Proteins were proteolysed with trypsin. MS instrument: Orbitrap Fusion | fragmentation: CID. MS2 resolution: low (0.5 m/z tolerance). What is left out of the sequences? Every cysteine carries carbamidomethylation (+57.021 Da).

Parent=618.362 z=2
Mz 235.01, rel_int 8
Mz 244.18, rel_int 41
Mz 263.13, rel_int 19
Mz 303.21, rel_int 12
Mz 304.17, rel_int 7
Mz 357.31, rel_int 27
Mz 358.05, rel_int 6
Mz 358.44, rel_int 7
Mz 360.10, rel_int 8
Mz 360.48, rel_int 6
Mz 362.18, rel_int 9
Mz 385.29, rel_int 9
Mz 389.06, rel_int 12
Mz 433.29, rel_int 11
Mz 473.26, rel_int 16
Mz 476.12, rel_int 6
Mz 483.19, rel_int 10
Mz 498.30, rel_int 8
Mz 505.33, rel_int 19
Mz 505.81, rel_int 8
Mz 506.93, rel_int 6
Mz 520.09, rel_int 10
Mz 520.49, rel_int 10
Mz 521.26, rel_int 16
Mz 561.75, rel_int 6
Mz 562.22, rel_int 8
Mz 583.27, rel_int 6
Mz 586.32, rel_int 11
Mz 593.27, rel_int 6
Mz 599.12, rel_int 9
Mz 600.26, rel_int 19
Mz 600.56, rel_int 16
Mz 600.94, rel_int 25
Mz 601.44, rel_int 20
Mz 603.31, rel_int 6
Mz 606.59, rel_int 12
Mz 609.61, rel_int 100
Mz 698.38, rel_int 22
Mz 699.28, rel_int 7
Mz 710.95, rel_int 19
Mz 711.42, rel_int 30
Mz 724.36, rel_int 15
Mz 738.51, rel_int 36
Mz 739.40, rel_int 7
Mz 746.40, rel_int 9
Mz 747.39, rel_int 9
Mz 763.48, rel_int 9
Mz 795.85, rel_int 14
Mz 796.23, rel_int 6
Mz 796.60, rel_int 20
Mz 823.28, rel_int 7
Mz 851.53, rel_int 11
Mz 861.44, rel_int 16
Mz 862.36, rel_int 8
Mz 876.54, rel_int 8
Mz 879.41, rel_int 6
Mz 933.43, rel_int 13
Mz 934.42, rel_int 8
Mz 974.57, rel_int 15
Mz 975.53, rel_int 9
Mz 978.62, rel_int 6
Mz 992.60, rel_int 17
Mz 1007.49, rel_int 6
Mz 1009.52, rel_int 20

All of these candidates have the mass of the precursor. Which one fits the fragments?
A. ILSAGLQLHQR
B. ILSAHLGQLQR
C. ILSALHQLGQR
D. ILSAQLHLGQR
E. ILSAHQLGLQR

Candidate C, ILSALHQLGQR. Counting the matched b and y ions gives 8 for A, 9 for B, 14 for C, 12 for D and 11 for E.

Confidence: near certain
Fragment assignments: y2 at 303.21, a4 at 357.31, y3 at 360.10, b4 at 385.29, y4 at 473.26, b5 at 498.30, y9(2+) at 505.33, y10(2+) at 561.75, y5-18 at 583.27, y5 at 601.44, parent-18(2+) at 609.61, y6 at 738.51, y6 iso1 at 739.40, b7-17 at 746.40, b7 at 763.48, y7 at 851.53, b8 at 876.54, b9 at 933.43, b9 iso1 at 934.42, y9 at 1009.52